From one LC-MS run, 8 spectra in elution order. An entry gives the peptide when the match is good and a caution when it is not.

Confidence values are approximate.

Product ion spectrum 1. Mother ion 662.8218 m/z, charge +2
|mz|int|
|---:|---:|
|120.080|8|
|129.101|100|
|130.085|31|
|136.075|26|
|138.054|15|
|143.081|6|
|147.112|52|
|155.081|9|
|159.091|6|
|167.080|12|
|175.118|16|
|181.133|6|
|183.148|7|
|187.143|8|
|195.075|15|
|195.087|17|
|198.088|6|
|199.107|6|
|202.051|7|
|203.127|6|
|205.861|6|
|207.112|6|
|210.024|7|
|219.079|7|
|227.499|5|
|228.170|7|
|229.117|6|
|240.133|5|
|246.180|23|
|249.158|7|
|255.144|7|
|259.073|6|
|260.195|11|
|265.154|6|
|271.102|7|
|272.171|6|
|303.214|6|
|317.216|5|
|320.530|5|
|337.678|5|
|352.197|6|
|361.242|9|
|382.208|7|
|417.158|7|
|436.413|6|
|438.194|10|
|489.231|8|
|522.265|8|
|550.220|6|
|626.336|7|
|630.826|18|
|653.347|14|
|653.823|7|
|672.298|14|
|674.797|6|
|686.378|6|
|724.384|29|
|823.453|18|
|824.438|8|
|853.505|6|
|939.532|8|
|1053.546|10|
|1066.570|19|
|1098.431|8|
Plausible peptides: unknown
Neutral mass: 1323.629 Da

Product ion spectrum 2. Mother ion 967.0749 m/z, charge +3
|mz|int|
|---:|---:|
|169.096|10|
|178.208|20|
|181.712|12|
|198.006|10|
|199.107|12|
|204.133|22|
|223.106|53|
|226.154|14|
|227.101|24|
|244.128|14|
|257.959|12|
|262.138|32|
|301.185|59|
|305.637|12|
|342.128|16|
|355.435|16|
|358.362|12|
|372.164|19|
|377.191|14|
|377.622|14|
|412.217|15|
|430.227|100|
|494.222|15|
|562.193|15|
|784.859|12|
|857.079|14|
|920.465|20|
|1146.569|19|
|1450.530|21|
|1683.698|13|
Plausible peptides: unidentified
Neutral mass: 2898.203 Da

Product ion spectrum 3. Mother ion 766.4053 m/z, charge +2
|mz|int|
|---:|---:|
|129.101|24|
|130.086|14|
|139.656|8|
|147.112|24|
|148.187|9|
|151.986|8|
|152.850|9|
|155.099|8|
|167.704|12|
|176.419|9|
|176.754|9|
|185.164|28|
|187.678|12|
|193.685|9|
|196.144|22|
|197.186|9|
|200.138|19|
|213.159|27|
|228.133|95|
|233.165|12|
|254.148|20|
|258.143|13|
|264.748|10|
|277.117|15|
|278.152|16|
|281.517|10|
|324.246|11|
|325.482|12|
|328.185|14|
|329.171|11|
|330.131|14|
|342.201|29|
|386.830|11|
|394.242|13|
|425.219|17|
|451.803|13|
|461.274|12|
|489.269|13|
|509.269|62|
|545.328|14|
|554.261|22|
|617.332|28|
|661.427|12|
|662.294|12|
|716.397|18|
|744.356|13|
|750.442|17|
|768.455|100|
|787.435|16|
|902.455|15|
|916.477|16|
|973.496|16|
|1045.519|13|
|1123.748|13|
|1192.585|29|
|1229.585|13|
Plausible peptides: unidentified
Neutral mass: 1530.796 Da

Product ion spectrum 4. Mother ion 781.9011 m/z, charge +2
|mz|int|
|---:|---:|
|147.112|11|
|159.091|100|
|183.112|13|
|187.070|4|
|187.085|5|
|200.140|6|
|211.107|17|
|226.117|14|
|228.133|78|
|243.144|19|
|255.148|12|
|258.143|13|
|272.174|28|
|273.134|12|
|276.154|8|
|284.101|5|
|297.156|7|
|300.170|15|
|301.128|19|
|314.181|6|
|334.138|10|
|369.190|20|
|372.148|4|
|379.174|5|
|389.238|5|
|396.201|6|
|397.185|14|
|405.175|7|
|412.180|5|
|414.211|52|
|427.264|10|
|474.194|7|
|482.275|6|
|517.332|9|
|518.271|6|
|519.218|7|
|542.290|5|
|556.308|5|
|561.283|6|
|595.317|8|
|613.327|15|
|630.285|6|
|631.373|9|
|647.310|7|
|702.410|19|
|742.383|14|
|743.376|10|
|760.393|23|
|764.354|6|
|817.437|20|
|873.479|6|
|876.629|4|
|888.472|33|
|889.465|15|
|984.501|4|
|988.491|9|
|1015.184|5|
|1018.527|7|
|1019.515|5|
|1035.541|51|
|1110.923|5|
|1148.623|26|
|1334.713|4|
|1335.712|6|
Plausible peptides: unknown
Neutral mass: 1561.788 Da
A peptide near this m/z would explain some peaks: LNWLFADANKIEK/2 at m/z 781.42, with y1 at 147.112, b2 at 228.133, y2 at 276.154, y3 at 389.238, b3 at 414.211, y4 at 517.332, y5 at 631.373, y6 at 702.410, y7 at 817.437, y9 at 1035.541, y10 at 1148.623, y11 at 1334.713

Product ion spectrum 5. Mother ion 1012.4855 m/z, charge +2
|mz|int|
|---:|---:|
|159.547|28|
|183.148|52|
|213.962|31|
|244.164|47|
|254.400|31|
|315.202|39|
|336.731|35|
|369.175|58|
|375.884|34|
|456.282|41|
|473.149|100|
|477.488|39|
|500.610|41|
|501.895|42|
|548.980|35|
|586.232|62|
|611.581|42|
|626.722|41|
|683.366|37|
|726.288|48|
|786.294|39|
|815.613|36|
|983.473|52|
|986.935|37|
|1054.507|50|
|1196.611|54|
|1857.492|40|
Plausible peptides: unidentified
Neutral mass: 2022.956 Da

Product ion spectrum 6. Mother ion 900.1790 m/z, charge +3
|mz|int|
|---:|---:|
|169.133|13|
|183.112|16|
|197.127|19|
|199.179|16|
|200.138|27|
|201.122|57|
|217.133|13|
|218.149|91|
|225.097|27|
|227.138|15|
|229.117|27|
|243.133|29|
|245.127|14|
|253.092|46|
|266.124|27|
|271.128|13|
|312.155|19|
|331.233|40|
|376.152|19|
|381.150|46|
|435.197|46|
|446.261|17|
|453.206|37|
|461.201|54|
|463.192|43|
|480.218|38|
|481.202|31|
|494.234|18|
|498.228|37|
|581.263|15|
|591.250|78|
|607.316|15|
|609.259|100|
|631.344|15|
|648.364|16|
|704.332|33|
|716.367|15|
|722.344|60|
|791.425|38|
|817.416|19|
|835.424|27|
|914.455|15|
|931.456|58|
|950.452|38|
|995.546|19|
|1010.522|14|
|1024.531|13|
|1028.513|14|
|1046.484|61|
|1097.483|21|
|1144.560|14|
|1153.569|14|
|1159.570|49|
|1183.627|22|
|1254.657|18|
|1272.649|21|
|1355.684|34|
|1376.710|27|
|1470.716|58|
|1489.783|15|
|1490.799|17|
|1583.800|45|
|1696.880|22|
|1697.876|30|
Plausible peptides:
* KLSKIETVFLLTAASTSFISSSIVR: 60%
Neutral mass: 2697.515 Da
Matched peaks: y6 at 648.364, y9 at 995.546, y11 at 1183.627, y12 at 1254.657, y6-NH3 at 631.344

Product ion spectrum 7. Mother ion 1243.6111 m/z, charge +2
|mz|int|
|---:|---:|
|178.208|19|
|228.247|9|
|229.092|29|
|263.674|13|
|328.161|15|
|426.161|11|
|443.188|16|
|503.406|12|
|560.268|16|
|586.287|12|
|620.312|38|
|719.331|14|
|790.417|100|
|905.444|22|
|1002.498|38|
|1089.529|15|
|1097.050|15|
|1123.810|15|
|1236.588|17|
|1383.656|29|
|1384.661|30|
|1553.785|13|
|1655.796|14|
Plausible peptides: no reliable match
Neutral mass: 2485.208 Da

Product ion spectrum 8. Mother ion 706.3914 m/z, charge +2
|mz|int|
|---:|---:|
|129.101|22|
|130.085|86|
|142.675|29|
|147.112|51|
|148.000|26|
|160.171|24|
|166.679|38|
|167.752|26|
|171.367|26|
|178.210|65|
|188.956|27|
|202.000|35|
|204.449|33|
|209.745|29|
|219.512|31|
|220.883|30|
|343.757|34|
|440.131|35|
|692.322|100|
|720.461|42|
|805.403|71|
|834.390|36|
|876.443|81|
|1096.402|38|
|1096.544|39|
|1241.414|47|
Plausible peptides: no reliable match
Neutral mass: 1410.768 Da

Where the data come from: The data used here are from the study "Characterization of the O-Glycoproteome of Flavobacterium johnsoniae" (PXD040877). Taxonomy: Flavobacterium johnsoniae UW101. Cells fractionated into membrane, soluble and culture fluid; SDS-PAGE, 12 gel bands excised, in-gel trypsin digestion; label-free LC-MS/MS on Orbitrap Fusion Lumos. Experimental condition: strain: UW101; material: soluble fraction; extract: SDS-PAGE gel bands, trypsin digest. Protease: trypsin. The instrument used was Orbitrap Fusion Lumos.